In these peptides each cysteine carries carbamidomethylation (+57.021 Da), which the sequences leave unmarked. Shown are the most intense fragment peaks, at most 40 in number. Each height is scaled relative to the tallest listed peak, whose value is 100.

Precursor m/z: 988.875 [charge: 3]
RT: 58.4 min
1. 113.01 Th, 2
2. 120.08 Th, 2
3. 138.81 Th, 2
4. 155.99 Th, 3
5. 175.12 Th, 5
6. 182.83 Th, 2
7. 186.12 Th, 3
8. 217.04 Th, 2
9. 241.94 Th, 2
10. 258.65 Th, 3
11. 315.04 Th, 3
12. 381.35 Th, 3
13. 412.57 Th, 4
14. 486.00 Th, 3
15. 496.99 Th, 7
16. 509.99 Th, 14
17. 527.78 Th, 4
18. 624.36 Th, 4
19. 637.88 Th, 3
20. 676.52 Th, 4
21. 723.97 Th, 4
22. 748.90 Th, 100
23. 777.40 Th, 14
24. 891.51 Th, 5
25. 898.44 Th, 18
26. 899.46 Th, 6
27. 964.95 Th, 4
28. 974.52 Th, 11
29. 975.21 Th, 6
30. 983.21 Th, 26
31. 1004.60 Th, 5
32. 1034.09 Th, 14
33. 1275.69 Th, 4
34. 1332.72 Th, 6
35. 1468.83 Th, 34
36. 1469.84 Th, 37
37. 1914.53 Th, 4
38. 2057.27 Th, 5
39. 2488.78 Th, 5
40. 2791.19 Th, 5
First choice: NVAGGVREDRLTLDGFLFLNTLFIQR 90%
Mods: none; Molecular formula: C134H214N38O38; Explained intensity: 66%; Backbone bonds with an ion: 6 of 25; Protein's organism: Homo sapiens
Fragment matches:
175.12 → y1
891.51 → y7
1004.60 → y8
1468.83 → y12
1034.09 → y17++
898.44 → b9
527.78 → b10++
748.90 → b14++
624.36 → y10-NH3++
186.12 → a2
983.21 → parent-NH3+++
120.08 → immonium F
1469.84 → y12 iso1

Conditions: Origin (species): Homo sapiens. Digested with trypsin. Fragmentation: HCD.